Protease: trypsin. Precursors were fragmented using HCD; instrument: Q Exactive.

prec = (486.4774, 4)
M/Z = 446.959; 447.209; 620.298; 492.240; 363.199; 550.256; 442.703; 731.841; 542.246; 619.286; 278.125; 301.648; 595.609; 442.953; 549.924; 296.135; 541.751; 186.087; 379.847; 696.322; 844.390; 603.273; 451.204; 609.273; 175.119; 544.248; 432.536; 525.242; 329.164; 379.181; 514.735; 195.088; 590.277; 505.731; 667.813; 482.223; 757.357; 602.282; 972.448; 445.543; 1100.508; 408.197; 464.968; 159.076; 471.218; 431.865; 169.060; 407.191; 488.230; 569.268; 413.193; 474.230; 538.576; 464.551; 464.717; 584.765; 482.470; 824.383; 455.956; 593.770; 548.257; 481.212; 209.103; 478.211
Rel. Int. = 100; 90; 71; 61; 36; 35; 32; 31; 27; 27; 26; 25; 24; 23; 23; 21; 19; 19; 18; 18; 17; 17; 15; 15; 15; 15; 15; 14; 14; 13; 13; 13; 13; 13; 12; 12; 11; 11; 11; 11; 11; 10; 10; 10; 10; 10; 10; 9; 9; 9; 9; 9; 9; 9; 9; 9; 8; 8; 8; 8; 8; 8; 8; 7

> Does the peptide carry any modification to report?
The answer is no.

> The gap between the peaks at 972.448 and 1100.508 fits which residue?
For a gap of 128.060, the match is glutamine (Q), with residue mass 128.059.

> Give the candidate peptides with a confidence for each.
SAHGQAGPHQQSHQESTR [0.99]

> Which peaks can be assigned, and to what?
175.119 -> y1; 363.199 -> y3; 492.240 -> y4; 620.298 -> y5; 757.357 -> y6; 379.181 -> y6^2; 844.390 -> y7; 972.448 -> y8; 1100.508 -> y9; 619.286 -> y10^2; 413.193 -> y10^3; 667.813 -> y11^2; 445.543 -> y11^3; 696.322 -> y12^2; 464.551 -> y12^3; 731.841 -> y13^2; 488.230 -> y13^3; 824.383 -> y15^2; 549.924 -> y15^3; 595.609 -> y16^3; 446.959 -> y16^4; 464.717 -> y17^4; 159.076 -> b2; 296.135 -> b3; 481.212 -> b5; 609.273 -> b7; 550.256 -> b11^2; 593.770 -> b12^2; 474.230 -> y4-H2O; 602.282 -> y5-H2O; 603.273 -> y5-NH3; 301.648 -> y5-H2O^2; 478.211 -> y8-NH3^2; 542.246 -> y9-NH3^2; 278.125 -> b3-H2O; 584.765 -> b12-H2O^2; 482.223 -> parent-NH3^4; 186.087 -> GQ internal; 195.088 -> HG internal; 209.103 -> AH internal; 447.209 -> y16^4 13C; 464.968 -> y17^4 13C; 482.470 -> parent-NH3^4 13C